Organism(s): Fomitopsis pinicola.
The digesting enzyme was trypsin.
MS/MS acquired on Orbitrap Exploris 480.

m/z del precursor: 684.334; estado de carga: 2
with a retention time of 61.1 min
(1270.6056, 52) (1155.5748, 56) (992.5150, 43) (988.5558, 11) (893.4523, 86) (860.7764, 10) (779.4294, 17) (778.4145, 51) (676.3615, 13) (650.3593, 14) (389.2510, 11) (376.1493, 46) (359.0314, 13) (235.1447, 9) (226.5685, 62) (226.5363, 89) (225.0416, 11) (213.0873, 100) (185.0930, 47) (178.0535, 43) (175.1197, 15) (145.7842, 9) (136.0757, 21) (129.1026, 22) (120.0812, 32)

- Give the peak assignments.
  175.1197 is y1 +R; 389.2510 is y3 +LT; 650.3593 is y5 +NF; 778.4145 is y6 +Q; 893.4523 is y7 +D; 992.5150 is y8 +V; 1155.5748 is y9 +Y; 1270.6056 is y10 +D; 213.0873 is b2 +PD; 376.1493 is b3 +Y; 185.0930 is a2; 120.0812 is immonium F; 136.0757 is immonium Y

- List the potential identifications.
  1) PDYVDQNFLTR | almost certain, 99%

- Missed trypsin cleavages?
  No missed cleavages.